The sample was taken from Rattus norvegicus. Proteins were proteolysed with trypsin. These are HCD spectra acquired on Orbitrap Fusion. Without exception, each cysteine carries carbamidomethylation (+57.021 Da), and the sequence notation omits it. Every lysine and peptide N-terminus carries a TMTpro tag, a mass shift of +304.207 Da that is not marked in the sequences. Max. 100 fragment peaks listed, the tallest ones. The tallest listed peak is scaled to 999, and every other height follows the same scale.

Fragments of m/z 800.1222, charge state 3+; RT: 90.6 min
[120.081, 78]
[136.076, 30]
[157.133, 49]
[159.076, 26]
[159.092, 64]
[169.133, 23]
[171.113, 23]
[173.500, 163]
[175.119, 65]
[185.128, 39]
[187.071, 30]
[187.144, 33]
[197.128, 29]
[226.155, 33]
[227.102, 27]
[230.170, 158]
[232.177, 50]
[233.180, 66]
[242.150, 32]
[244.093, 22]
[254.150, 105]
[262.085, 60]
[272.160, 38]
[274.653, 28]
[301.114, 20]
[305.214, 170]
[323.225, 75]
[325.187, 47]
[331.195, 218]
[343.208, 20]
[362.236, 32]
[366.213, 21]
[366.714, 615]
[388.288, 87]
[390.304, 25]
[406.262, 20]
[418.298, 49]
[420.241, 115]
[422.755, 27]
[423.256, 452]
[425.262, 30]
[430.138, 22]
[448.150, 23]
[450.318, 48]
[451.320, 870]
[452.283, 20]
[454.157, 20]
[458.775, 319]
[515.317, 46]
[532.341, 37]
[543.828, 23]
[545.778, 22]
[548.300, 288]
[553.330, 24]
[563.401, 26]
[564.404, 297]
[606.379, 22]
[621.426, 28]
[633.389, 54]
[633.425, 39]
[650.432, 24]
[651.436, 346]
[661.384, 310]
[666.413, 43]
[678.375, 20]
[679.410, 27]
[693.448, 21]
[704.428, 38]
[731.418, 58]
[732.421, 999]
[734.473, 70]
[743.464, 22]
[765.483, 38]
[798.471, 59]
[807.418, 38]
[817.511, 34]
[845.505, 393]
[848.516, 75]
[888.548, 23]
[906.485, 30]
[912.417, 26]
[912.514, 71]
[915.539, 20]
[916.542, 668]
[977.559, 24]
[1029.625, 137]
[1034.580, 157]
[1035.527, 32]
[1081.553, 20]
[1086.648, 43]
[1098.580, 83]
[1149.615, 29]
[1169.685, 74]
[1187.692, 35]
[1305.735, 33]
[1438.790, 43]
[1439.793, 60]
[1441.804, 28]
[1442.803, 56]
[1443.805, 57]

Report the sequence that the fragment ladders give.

Given a precursor m/z of 800.1222 and a charge of 3+, the neutral mass equals 2397.345 Da.

y series | from C-terminus | start H2O + H+ (19.018):
y1 451.320: +432.302 = K(+304.21)
y2 564.404: +113.084 = L/I
y3 651.436: +87.032 = S
y4 798.471: +147.035 = M(+15.99)
y5 912.514: +114.043 = N
y(n) 1098.580: +186.066 = possibly W, or A + D, or E + G
Step from the final y ion to the whole peptide (MH+): 1299.77 = an unread stretch

b ions read from the N-terminal end; the starting point is a proton (1.007):
b1 420.241: +419.234 = D with the terminal +304.21
b2 548.300: +128.059 = Q
b3 661.384: +113.084 = L/I
b4 732.421: +71.037 = A
b5 845.505: +113.084 = L/I
b6 916.542: +71.037 = A
b7 1029.625: +113.083 = L/I
b8 1086.648: +57.023 = G
b9 1187.692: +101.044 = T

From b 1187.692, y 1098.580 and the neutral mass: 113.09 = L/I

Partial sequence: DQLALALGTL[186.066]NM[Oxidation]SLK. Mass does not tell L from I, so L stands for either.

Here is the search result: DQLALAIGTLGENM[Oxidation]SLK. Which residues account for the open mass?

GE accounts for the 186.066 gap (calc. 186.064).
The whole peptide comes to 2397.343 Da, against 2397.345 measured.

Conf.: near certain, 99%
What each peak is:
732.421 b4
451.320 y1
916.542 b6
845.505 b5
651.436 y3
661.384 b3
564.404 y2
548.300 b2
305.214 tag ion
1034.580 y7-CH4SO
1029.625 b7
420.241 b1
254.150 IGT-H2O internal
1098.580 y7
848.516 y5-CH4SO
1169.685 b9-H2O
912.514 y5
734.473 y4-CH4SO
262.085 NM[Oxidation] internal
798.471 y4
633.389 a3
157.133 LA-CO internal
1086.648 b8
185.128 LA internal
633.425 y3-H2O
272.160 IGT internal
704.428 a4
1187.692 b9
817.511 a5
1305.735 y10-CH4SO
242.150 QL internal
187.071 GE internal
159.076 GT internal
977.559 y6-CH4SO
448.150 GENM[Oxidation] internal
888.548 a6
171.113 IG internal
244.093 EN internal
1081.553 y7-NH3
301.114 GEN internal